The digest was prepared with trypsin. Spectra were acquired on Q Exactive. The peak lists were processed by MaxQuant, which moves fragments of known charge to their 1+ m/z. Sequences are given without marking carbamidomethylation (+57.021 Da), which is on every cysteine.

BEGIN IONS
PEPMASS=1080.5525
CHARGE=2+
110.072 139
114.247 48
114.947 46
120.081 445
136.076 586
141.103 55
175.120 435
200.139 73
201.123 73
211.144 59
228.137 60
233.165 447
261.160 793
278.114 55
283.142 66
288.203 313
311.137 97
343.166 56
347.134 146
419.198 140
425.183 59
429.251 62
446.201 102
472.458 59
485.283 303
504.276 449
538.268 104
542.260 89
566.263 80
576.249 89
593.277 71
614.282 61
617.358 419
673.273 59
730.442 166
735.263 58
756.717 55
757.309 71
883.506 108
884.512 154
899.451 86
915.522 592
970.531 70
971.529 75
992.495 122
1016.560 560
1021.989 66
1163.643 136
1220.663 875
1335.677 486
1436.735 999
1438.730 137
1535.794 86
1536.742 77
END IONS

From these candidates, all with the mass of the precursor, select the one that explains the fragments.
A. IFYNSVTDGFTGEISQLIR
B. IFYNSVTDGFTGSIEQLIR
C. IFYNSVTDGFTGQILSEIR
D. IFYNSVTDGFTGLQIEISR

Candidate C: IFYNSVTDGFTGQILSEIR. How many b and y ions match? 11 for A, 11 for B, 14 for C and 12 for D.

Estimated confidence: 99%
Explained peaks:
  120.08 imm. F
  136.08 imm. Y
  175.12 y1
  201.12 int. VT
  233.17 a2
  261.16 b2
  278.11 int. YN
  283.14 int. FY-CO
  288.20 y2
  311.14 int. FY
  425.18 int. FYN
  504.28 y4
  538.27 b4
  617.36 y5
  730.44 y6
  915.52 y8
  1016.56 y9
  1163.64 y10
  1220.66 y11
  1335.68 y12
  1436.74 y13
  1535.79 y14